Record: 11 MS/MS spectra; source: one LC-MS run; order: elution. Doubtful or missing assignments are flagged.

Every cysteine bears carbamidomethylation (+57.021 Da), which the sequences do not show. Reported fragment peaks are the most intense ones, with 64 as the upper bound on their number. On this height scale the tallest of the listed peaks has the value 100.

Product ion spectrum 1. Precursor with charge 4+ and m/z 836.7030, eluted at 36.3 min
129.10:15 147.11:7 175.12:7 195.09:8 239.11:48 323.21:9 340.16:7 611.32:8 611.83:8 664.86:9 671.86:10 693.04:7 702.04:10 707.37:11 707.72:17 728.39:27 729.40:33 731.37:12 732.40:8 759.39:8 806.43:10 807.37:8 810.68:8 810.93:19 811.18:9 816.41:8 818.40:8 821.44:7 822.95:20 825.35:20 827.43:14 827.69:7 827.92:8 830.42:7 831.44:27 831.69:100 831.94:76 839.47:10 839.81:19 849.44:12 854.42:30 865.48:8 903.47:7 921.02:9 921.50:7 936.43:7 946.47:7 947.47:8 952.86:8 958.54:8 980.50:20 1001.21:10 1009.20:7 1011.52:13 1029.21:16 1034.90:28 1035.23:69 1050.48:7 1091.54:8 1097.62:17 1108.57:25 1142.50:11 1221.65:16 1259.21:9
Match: THTEQNNPPKPQKPVPLNVLQDQYKEGIK as its M+3 isotope
Certainty: fair, 80%
Other possibilities: THTEQNNPPKPQ[Deamidated]KPVPLNVLQDQYKEGIK as its M+2 isotope, speculative, 5%
The extra dalton could be deamidation or an isotope peak.
Peak assignments (top candidate):
129.10 15 y1-18
147.11 7 y1
175.12 7 ?
195.09 8 ?
239.11 48 b2
323.21 9 int PPK
340.16 7 b3
611.32 8 y10^2+
611.83 8 ?
664.86 9 ?
671.86 10 ?
693.04 7 ?
702.04 10 ?
707.37 11 b19^3+
707.72 17 ?
728.39 27 ?
729.40 33 ?
731.37 12 ?
732.40 8 ?
759.39 8 ?
806.43 10 ?
807.37 8 ?
810.68 8 y28^4+
810.93 19 y28^4+ iso1
811.18 9 y28^4+ iso2
816.41 8 ?
818.40 8 ?
821.44 7 ?
822.95 20 y14^2+
825.35 20 b7
827.43 14 ?
827.69 7 ?
827.92 8 ?
830.42 7 ?
831.44 27 precursor-18^4+
831.69 100 precursor-17^4+
831.94 76 precursor-17^4+ iso1
839.47 10 y22^3+
839.81 19 ?
849.44 12 ?
854.42 30 ?
865.48 8 y7
903.47 7 ?
921.02 9 y16^2+
921.50 7 ?
936.43 7 ?
946.47 7 ?
947.47 8 ?
952.86 8 ?
958.54 8 ?
980.50 20 y8
1001.21 10 y26^3+
1009.20 7 ?
1011.52 13 ?
1029.21 16 ?
1034.90 28 y27^3+
1035.23 69 y27^3+ iso1
1050.48 7 ?
1091.54 8 y9-17
1097.62 17 y19^2+
1108.57 25 y9
1142.50 11 ?
1221.65 16 y10
1259.21 9 ?

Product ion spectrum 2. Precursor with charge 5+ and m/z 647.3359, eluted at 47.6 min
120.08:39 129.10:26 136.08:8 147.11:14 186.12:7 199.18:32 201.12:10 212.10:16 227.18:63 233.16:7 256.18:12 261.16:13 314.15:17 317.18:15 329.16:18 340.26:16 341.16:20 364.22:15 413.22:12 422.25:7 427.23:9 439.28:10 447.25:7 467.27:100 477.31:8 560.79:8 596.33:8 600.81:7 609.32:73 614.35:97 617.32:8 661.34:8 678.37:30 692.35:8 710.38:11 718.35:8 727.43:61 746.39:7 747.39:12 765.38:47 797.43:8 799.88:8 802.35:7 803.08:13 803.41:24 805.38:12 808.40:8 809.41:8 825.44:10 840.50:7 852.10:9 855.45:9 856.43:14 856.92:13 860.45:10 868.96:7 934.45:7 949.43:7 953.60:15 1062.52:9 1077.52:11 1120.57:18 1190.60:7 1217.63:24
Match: RVPNPNFLGNCNIKDFKPPYIYSHVNK as its M+1 isotope
Certainty: tentative, 45%
Other possibilities: RVPNPNFLGNCN[Deamidated]IKDFKPPYIYSHVNK, speculative, 25%; RVPNPNFLGN[Deamidated]CNIKDFKPPYIYSHVNK, speculative, 15%
The extra dalton could be deamidation or an isotope peak.
Peak assignments (top candidate):
120.08 39 b2-17^2+
129.10 26 y1-18
136.08 8 Y immonium
147.11 14 y1
186.12 7 ?
199.18 32 ?
201.12 10 ?
212.10 16 int PN
227.18 63 ?
233.16 7 ?
256.18 12 b2
261.16 13 y2
314.15 17 ?
317.18 15 ?
329.16 18 ?
340.26 16 ?
341.16 20 ?
364.22 15 ?
413.22 12 b7^2+
422.25 7 ?
427.23 9 ?
439.28 10 a4
447.25 7 ?
467.27 100 b4
477.31 8 ?
560.79 8 y9^2+
596.33 8 ?
600.81 7 ?
609.32 73 y10^2+
614.35 97 ?
617.32 8 ?
661.34 8 b6-17
678.37 30 b6
692.35 8 ?
710.38 11 ?
718.35 8 ?
727.43 61 ?
746.39 7 ?
747.39 12 ?
765.38 47 y19^3+
797.43 8 ?
799.88 8 ?
802.35 7 ?
803.08 13 y20^3+
803.41 24 y20^3+ iso1
805.38 12 ?
808.40 8 ?
809.41 8 ?
825.44 10 b7
840.50 7 ?
852.10 9 y21^3+
855.45 9 ?
856.43 14 ?
856.92 13 ?
860.45 10 ?
868.96 7 ?
934.45 7 ?
949.43 7 ?
953.60 15 ?
1062.52 9 ?
1077.52 11 ?
1120.57 18 y9
1190.60 7 ?
1217.63 24 y10

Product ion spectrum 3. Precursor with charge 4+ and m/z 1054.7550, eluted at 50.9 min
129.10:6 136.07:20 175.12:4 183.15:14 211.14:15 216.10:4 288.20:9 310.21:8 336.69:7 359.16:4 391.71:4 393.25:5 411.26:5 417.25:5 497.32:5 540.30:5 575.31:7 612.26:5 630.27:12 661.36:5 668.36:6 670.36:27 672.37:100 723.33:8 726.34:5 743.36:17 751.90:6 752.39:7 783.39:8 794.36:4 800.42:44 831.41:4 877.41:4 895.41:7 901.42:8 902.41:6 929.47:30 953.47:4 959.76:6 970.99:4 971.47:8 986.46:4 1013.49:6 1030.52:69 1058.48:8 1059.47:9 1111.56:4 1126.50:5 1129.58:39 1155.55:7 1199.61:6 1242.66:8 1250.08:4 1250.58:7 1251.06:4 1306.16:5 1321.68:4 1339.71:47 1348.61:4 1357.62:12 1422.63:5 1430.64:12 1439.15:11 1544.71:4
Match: ISNAN[Deamidated]EISANTNNTCTISTSKFESQYPIVTEQPSAEIR
Certainty: tentative, 55%
Other possibilities: ISN[Deamidated]ANEISANTNNTCTISTSKFESQYPIVTEQPSAEIR, speculative, 30%
Too few site-determining ions to place the modification firmly.
Peak assignments (top candidate):
129.10 6 ?
136.07 20 Y immonium
175.12 4 y1
183.15 14 int PI-28
211.14 15 int PI
216.10 4 int NT
288.20 9 y2
310.21 8 int PIV
336.69 7 y6^2+
359.16 4 int TEQ
391.71 4 y7-18^2+
393.25 5 ?
411.26 5 int PIVT
417.25 5 y3
497.32 5 ?
540.30 5 int PIVTE
575.31 7 y5
612.26 5 b6-18
630.27 12 b6
661.36 5 y12-18^2+
668.36 6 int PIVTEQ
670.36 27 y12^2+
672.37 100 y6
723.33 8 ?
726.34 5 ?
743.36 17 b7
751.90 6 y13^2+
752.39 7 y13^2+ iso1
783.39 8 y7-17
794.36 4 ?
800.42 44 y7
831.41 4 ?
877.41 4 ?
895.41 7 ?
901.42 8 b9
902.41 6 ?
929.47 30 y8
953.47 4 ?
959.76 6 ?
970.99 4 ?
971.47 8 ?
986.46 4 ?
1013.49 6 y9-17
1030.52 69 y9
1058.48 8 ?
1059.47 9 ?
1111.56 4 y10-18
1126.50 5 ?
1129.58 39 y10
1155.55 7 ?
1199.61 6 ?
1242.66 8 y11
1250.08 4 b23^2+
1250.58 7 b23^2+ iso1
1251.06 4 ?
1306.16 5 y23^2+
1321.68 4 ?
1339.71 47 y12
1348.61 4 b25-18^2+
1357.62 12 b25^2+
1422.63 5 ?
1430.64 12 b26-17^2+
1439.15 11 b26^2+
1544.71 4 ?

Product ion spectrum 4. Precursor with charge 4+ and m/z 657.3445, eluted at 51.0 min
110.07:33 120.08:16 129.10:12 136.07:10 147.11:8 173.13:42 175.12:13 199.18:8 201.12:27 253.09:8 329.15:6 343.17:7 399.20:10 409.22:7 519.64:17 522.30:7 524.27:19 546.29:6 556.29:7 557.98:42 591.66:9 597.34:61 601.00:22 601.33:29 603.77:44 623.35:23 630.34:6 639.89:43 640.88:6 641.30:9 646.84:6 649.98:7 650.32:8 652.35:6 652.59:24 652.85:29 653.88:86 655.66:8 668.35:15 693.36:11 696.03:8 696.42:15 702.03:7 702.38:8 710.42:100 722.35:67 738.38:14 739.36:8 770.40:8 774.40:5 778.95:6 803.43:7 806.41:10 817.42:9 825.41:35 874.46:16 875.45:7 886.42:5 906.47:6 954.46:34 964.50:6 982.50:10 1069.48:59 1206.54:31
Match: VRLRPEQLSNIIHDESDTISFR as its M+1 isotope
Certainty: firm, 99%
Other possibilities: none
Peak assignments:
110.07 33 H immonium
120.08 16 b2-17^2+
129.10 12 ?
136.07 10 ?
147.11 8 ?
173.13 42 int LS-28
175.12 13 y1
199.18 8 ?
201.12 27 int LS
253.09 8 int HD
329.15 6 ?
343.17 7 ?
399.20 10 ?
409.22 7 y3
519.64 17 b13^3+
522.30 7 y4
524.27 19 ?
546.29 6 ?
556.29 7 ?
557.98 42 b14^3+
591.66 9 ?
597.34 61 b10^2+
601.00 22 b15^3+
601.33 29 b15^3+ iso1
603.77 44 y10^2+
623.35 23 y5
630.34 6 ?
639.89 43 ?
640.88 6 ?
641.30 9 ?
646.84 6 ?
649.98 7 ?
650.32 8 ?
652.35 6 ?
652.59 24 precursor-18^4+
652.85 29 precursor-17^4+
653.88 86 b11^2+
655.66 8 ?
668.35 15 b17^3+
693.36 11 ?
696.03 8 ?
696.42 15 ?
702.03 7 b18^3+
702.38 8 ?
710.42 100 b12^2+
722.35 67 ?
738.38 14 y6
739.36 8 ?
770.40 8 ?
774.40 5 ?
778.95 6 b13^2+
803.43 7 ?
806.41 10 ?
817.42 9 ?
825.41 35 y7
874.46 16 ?
875.45 7 ?
886.42 5 ?
906.47 6 ?
954.46 34 y8
964.50 6 ?
982.50 10 ?
1069.48 59 y9
1206.54 31 y10

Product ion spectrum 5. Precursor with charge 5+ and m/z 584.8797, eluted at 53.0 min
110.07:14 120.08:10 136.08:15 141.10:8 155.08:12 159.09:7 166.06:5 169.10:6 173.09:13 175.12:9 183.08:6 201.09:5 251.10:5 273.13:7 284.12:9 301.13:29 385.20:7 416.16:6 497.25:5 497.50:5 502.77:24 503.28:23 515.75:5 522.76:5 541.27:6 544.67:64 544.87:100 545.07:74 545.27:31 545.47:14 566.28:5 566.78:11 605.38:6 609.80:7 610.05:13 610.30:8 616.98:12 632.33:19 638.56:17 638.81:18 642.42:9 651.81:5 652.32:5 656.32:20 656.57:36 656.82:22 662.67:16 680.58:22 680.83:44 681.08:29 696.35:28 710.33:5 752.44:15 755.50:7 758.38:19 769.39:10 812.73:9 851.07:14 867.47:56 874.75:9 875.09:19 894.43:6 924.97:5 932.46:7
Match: EAPADYWTHAYRDVLAQYHEAKER as its M+1 isotope
Certainty: firm, 98%
Other possibilities: none
Peak assignments:
110.07 14 H immonium
120.08 10 ?
136.08 15 Y immonium
141.10 8 ?
155.08 12 ?
159.09 7 W immonium
166.06 5 ?
169.10 6 ?
173.09 13 a2
175.12 9 y1
183.08 6 b2-18
201.09 5 b2
251.10 5 ?
273.13 7 ?
284.12 9 int PAD
301.13 29 ?
385.20 7 y6^2+
416.16 6 ?
497.25 5 ?
497.50 5 ?
502.77 24 ?
503.28 23 ?
515.75 5 ?
522.76 5 ?
541.27 6 ?
544.67 64 y22^5+
544.87 100 y22^5+ iso1
545.07 74 y22^5+ iso2
545.27 31 y22^5+ iso3
545.47 14 ?
566.28 5 y9^2+
566.78 11 y9^2+ iso1
605.38 6 ?
609.80 7 ?
610.05 13 ?
610.30 8 ?
616.98 12 y15^3+
632.33 19 y5
638.56 17 ?
638.81 18 ?
642.42 9 ?
651.81 5 ?
652.32 5 ?
656.32 20 ?
656.57 36 ?
656.82 22 ?
662.67 16 y16^3+
680.58 22 ?
680.83 44 ?
681.08 29 ?
696.35 28 y17^3+
710.33 5 ?
752.44 15 ?
755.50 7 ?
758.38 19 y18^3+
769.39 10 y6
812.73 9 y19^3+
851.07 14 y20^3+
867.47 56 ?
874.75 9 y21^3+
875.09 19 y21^3+ iso1
894.43 6 ?
924.97 5 y15^2+
932.46 7 y7

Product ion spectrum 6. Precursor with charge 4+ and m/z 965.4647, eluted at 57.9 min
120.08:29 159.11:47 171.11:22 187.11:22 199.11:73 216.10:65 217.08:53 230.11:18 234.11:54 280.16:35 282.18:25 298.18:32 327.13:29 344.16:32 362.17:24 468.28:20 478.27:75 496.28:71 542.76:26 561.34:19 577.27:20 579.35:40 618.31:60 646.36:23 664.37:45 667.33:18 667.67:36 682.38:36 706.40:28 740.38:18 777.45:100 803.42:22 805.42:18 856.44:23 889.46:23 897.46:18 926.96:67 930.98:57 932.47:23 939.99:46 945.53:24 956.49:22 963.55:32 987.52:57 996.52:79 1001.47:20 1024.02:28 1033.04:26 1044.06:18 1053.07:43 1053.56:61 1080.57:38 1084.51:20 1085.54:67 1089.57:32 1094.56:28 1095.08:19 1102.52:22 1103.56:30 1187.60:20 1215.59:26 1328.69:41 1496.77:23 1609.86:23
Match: SVPTPSLPIAPPVAPHDSEATLLTN[Deamidated]SNN[Deamidated]GSSNNNTQNT
Certainty: speculative, 10%
Other possibilities: SVPTPSLPIAPPVAPHDSEATLLTNSN[Deamidated]N[Deamidated]GSSNNNTQNT, speculative, 10%; SVPTPSLPIAPPVAPHDSEATLLTNSNN[Deamidated]GSSNN[Deamidated]NTQNT, speculative, 10%; SVPTPSLPIAPPVAPHDSEATLLTNSNN[Deamidated]GSSN[Deamidated]NNTQNT, speculative, 10%
Too few site-determining ions to place the modification firmly.
Peak assignments (top candidate):
120.08 29 ?
159.11 47 a2
171.11 22 ?
187.11 22 b2
199.11 73 ?
216.10 65 y2-18
217.08 53 y2-17
230.11 18 ?
234.11 54 y2
280.16 35 int VPT-18
282.18 25 int PIA
298.18 32 int VPT
327.13 29 ?
344.16 32 y3-18
362.17 24 y3
468.28 20 ?
478.27 75 ?
496.28 71 int PTPSL
542.76 26 ?
561.34 19 ?
577.27 20 y5
579.35 40 int PSLPIA
618.31 60 ?
646.36 23 ?
664.37 45 b7-18
667.33 18 ?
667.67 36 ?
682.38 36 b7
706.40 28 ?
740.38 18 ?
777.45 100 ?
803.42 22 ?
805.42 18 ?
856.44 23 ?
889.46 23 ?
897.46 18 ?
926.96 67 ?
930.98 57 ?
932.47 23 ?
939.99 46 ?
945.53 24 b10-18
956.49 22 ?
963.55 32 b10
987.52 57 ?
996.52 79 ?
1001.47 20 ?
1024.02 28 b21-18^2+
1033.04 26 b21^2+
1044.06 18 ?
1053.07 43 ?
1053.56 61 ?
1080.57 38 b22-18^2+
1084.51 20 ?
1085.54 67 ?
1089.57 32 b22^2+
1094.56 28 ?
1095.08 19 ?
1102.52 22 ?
1103.56 30 ?
1187.60 20 ?
1215.59 26 ?
1328.69 41 ?
1496.77 23 ?
1609.86 23 ?

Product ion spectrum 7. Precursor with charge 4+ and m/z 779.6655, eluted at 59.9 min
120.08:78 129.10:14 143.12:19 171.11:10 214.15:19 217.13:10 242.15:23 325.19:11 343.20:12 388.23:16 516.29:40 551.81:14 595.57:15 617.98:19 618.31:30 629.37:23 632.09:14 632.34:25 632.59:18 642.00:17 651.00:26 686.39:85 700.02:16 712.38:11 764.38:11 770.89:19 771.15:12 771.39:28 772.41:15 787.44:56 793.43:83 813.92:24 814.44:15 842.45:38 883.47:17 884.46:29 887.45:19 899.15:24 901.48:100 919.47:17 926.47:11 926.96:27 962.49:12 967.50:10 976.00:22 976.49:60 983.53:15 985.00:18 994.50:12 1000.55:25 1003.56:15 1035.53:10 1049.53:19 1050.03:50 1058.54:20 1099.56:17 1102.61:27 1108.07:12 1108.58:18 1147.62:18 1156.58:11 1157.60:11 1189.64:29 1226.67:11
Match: QLTPN[Deamidated]EIKELEHLHDAVFVNTGLQNVR
Certainty: fair, 75%
Other possibilities: QLTPNEIKELEHLHDAVFVNTGLQNVR as its M+1 isotope, speculative, 15%
The extra dalton could be deamidation or an isotope peak.
Peak assignments (top candidate):
120.08 78 F immonium
129.10 14 ?
143.12 19 int AV-28
171.11 10 int AV
214.15 19 a2
217.13 10 ?
242.15 23 b2
325.19 11 b3-18
343.20 12 b3
388.23 16 y3
516.29 40 y4
551.81 14 ?
595.57 15 ?
617.98 19 ?
618.31 30 ?
629.37 23 y5
632.09 14 ?
632.34 25 ?
632.59 18 ?
642.00 17 ?
651.00 26 ?
686.39 85 y6
700.02 16 ?
712.38 11 ?
764.38 11 ?
770.89 19 ?
771.15 12 ?
771.39 28 ?
772.41 15 ?
787.44 56 y7
793.43 83 ?
813.92 24 ?
814.44 15 ?
842.45 38 ?
883.47 17 y8-18
884.46 29 y8-17
887.45 19 ?
899.15 24 ?
901.48 100 y8
919.47 17 ?
926.47 11 ?
926.96 27 b16-17^2+
962.49 12 ?
967.50 10 ?
976.00 22 b17-18^2+
976.49 60 b17-17^2+
983.53 15 y9-17
985.00 18 b17^2+
994.50 12 ?
1000.55 25 y9
1003.56 15 ?
1035.53 10 ?
1049.53 19 b18-18^2+
1050.03 50 b18-17^2+
1058.54 20 b18^2+
1099.56 17 b19-17^2+
1102.61 27 ?
1108.07 12 b19^2+
1108.58 18 b19^2+ iso1
1147.62 18 y10
1156.58 11 b20-17^2+
1157.60 11 ?
1189.64 29 ?
1226.67 11 ?

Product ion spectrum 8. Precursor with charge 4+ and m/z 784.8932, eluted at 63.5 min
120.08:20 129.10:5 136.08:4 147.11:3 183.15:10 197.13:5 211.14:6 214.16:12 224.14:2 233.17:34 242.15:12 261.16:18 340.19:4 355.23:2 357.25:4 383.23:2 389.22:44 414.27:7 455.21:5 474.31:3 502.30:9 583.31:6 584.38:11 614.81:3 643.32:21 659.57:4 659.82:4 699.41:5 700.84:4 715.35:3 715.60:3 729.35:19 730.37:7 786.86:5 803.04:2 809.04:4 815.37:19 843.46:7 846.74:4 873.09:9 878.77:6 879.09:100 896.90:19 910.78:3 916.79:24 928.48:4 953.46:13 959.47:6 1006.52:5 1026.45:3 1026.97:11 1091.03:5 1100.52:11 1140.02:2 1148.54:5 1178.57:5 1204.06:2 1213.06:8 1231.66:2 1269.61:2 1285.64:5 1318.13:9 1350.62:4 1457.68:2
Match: FLQLPIEDKFLYGDGN[Deamidated]GKGDNDN[Deamidated]GLGPLK
Certainty: firm, 98%
Other possibilities: none
Peak assignments:
120.08 20 F immonium
129.10 5 y1-18
136.08 4 Y immonium
147.11 3 y1
183.15 10 int LP-28
197.13 5 ?
211.14 6 int LP
214.16 12 int LQ-28
224.14 2 ?
233.17 34 a2
242.15 12 int LQ
261.16 18 b2
340.19 4 int PIE
355.23 2 int LQL
357.25 4 y3
383.23 2 ?
389.22 44 b3
414.27 7 y4
455.21 5 int PIED
474.31 3 a4
502.30 9 b4
583.31 6 int PIEDK
584.38 11 y6
614.81 3 y12^2+
643.32 21 y13^2+
659.57 4 ?
659.82 4 ?
699.41 5 y7
700.84 4 y14^2+
715.35 3 ?
715.60 3 ?
729.35 19 y15^2+
730.37 7 ?
786.86 5 y16^2+
803.04 2 ?
809.04 4 y23^3+
815.37 19 y17^2+
843.46 7 ?
846.74 4 y24^3+
873.09 9 ?
878.77 6 ?
879.09 100 y25^3+
896.90 19 y18^2+
910.78 3 ?
916.79 24 y26^3+
928.48 4 y9
953.46 13 ?
959.47 6 y27^3+
1006.52 5 ?
1026.45 3 ?
1026.97 11 y20^2+
1091.03 5 y21^2+
1100.52 11 y11
1140.02 2 y22-17^2+
1148.54 5 y22^2+
1178.57 5 ?
1204.06 2 y23-18^2+
1213.06 8 y23^2+
1231.66 2 ?
1269.61 2 y24^2+
1285.64 5 y13
1318.13 9 y25^2+
1350.62 4 ?
1457.68 2 y15

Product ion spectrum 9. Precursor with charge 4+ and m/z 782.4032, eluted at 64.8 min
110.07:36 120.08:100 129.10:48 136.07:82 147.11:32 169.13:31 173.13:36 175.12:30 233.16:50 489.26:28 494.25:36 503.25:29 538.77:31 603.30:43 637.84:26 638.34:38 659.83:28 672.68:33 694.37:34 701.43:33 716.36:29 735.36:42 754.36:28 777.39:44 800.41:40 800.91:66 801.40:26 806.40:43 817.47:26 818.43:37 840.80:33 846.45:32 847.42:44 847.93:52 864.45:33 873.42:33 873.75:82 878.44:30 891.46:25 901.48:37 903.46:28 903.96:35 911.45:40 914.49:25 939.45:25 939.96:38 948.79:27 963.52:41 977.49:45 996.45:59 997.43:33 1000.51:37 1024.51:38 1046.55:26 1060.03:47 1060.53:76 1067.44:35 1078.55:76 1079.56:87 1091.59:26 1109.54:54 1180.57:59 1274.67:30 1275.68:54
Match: HRHLNM[Oxidation]TVAELFLDIHAIYEEQQGSR as its M+3 isotope
Certainty: good, 85%
Other possibilities: none
Peak assignments:
110.07 36 H immonium
120.08 100 F immonium
129.10 48 ?
136.07 82 Y immonium
147.11 32 ?
169.13 31 ?
173.13 36 ?
175.12 30 y1
233.16 50 ?
489.26 28 b12^3+
494.25 36 b8-18^2+
503.25 29 b8^2+
538.77 31 b9^2+
603.30 43 b10^2+
637.84 26 ?
638.34 38 ?
659.83 28 b11^2+
672.68 33 ?
694.37 34 ?
701.43 33 ?
716.36 29 ?
735.36 42 ?
754.36 28 ?
777.39 44 precursor-17^4+
800.41 40 ?
800.91 66 ?
801.40 26 ?
806.40 43 ?
817.47 26 ?
818.43 37 ?
840.80 33 ?
846.45 32 ?
847.42 44 b14^2+
847.93 52 b14^2+ iso1
864.45 33 ?
873.42 33 ?
873.75 82 ?
878.44 30 ?
891.46 25 ?
901.48 37 ?
903.46 28 y15^2+
903.96 35 b15^2+
911.45 40 ?
914.49 25 ?
939.45 25 ?
939.96 38 ?
948.79 27 ?
963.52 41 ?
977.49 45 ?
996.45 59 y8
997.43 33 ?
1000.51 37 ?
1024.51 38 y17^2+
1046.55 26 ?
1060.03 47 y18^2+
1060.53 76 y18^2+ iso1
1067.44 35 ?
1078.55 76 ?
1079.56 87 ?
1091.59 26 ?
1109.54 54 y9
1180.57 59 y10
1274.67 30 ?
1275.68 54 ?

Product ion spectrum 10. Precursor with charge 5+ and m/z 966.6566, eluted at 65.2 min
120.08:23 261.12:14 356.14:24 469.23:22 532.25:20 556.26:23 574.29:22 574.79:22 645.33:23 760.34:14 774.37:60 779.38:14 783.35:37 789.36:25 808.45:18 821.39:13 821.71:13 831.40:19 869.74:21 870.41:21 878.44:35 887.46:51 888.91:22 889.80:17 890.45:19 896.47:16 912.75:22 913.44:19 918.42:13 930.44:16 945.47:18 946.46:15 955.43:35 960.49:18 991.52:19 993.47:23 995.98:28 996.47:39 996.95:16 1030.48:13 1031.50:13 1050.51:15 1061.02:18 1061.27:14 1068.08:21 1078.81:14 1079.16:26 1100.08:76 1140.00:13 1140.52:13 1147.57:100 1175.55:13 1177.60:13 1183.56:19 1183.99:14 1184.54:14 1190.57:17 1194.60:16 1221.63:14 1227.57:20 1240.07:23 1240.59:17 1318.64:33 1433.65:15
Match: DYRFEDATREQHIDTICQSIQEQIQEFQGNPYIELNQDR as its M+2 isotope
Certainty: fair, 70%
Other possibilities: DYRFEDATREQHIDTICQSIQEQ[Deamidated]IQEFQGNPYIELNQDR as its M+1 isotope, speculative, 5%
The extra dalton could be deamidation or an isotope peak.
Peak assignments (top candidate):
120.08 23 F immonium
261.12 14 int PY
356.14 24 ?
469.23 22 ?
532.25 20 y4
556.26 23 ?
574.29 22 y9^2+
574.79 22 y9^2+ iso1
645.33 23 y5
760.34 14 b18^3+
774.37 60 y6
779.38 14 ?
783.35 37 ?
789.36 25 b19^3+
808.45 18 ?
821.39 13 ?
821.71 13 ?
831.40 19 b13^2+
869.74 21 b21^3+
870.41 21 ?
878.44 35 ?
887.46 51 y7
888.91 22 b14^2+
889.80 17 ?
890.45 19 ?
896.47 16 ?
912.75 22 b22^3+
913.44 19 ?
918.42 13 ?
930.44 16 b15-18^2+
945.47 18 ?
946.46 15 ?
955.43 35 b23^3+
960.49 18 ?
991.52 19 ?
993.47 23 ?
995.98 28 b16^2+
996.47 39 ?
996.95 16 ?
1030.48 13 ?
1031.50 13 ?
1050.51 15 y8
1061.02 18 ?
1061.27 14 ?
1068.08 21 ?
1078.81 14 b26^3+
1079.16 26 ?
1100.08 76 ?
1140.00 13 b18^2+
1140.52 13 ?
1147.57 100 y9
1175.55 13 ?
1177.60 13 ?
1183.56 19 ?
1183.99 14 ?
1184.54 14 ?
1190.57 17 ?
1194.60 16 ?
1221.63 14 ?
1227.57 20 b30^3+
1240.07 23 b20^2+
1240.59 17 ?
1318.64 33 y11
1433.65 15 ?

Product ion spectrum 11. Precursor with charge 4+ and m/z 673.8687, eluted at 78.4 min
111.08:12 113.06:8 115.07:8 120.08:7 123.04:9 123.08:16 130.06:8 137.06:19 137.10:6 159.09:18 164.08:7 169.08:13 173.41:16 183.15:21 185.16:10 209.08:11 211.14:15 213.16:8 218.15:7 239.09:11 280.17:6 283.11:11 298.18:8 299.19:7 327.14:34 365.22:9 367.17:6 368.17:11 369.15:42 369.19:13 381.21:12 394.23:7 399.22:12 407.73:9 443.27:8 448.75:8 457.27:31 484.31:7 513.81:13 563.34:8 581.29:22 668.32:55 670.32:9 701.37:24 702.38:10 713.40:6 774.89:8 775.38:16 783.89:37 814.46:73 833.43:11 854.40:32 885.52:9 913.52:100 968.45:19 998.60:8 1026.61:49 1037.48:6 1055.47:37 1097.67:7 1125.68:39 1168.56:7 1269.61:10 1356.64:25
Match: NIRGPYLVIVPLSTLSNWSSEFAK as its M+1 isotope
Certainty: firm, 99%
Other possibilities: none
Peak assignments:
111.08 12 ?
113.06 8 ?
115.07 8 ?
120.08 7 F immonium
123.04 9 ?
123.08 16 ?
130.06 8 ?
137.06 19 ?
137.10 6 ?
159.09 18 W immonium
164.08 7 ?
169.08 13 ?
173.41 16 ?
183.15 21 int PL-28
185.16 10 int LV-28
209.08 11 ?
211.14 15 int PL
213.16 8 int LV
218.15 7 y2
239.09 11 ?
280.17 6 int PLS-18
283.11 11 ?
298.18 8 int PLS
299.19 7 ?
327.14 34 ?
365.22 9 y3
367.17 6 ?
368.17 11 ?
369.15 42 ?
369.19 13 ?
381.21 12 ?
394.23 7 ?
399.22 12 b7-17^2+
407.73 9 b7^2+
443.27 8 ?
448.75 8 b8-17^2+
457.27 31 b8^2+
484.31 7 ?
513.81 13 b9^2+
563.34 8 b10^2+
581.29 22 y5
668.32 55 y6
670.32 9 ?
701.37 24 b6
702.38 10 ?
713.40 6 ?
774.89 8 y14-18^2+
775.38 16 y14-17^2+
783.89 37 y14^2+
814.46 73 b7
833.43 11 y15^2+
854.40 32 y7
885.52 9 a8
913.52 100 b8
968.45 19 y8
998.60 8 ?
1026.61 49 b9
1037.48 6 y9-18
1055.47 37 y9
1097.67 7 ?
1125.68 39 b10
1168.56 7 y10
1269.61 10 y11
1356.64 25 y12

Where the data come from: Taxon: Saccharomyces cerevisiae. FLAG-purified SWI/SNF with 29N59 nucleosomes and Gal4-VP16, BS3 crosslinked, TCA precipitated, reduced, alkylated, trypsin digested, C18 desalted, strong cation exchange fractionated; LTQ Orbitrap Elite; pLink and Nexus crosslink search. Conditions of this sample: material: purified SWI/SNF complex bound to nucleosomes; treatment: BS3 crosslinking; dose: 115 uM BS3; time: 2 h crosslinking. Digestion: trypsin. The instrument was LTQ Orbitrap Elite, and the fragmentation method was HCD.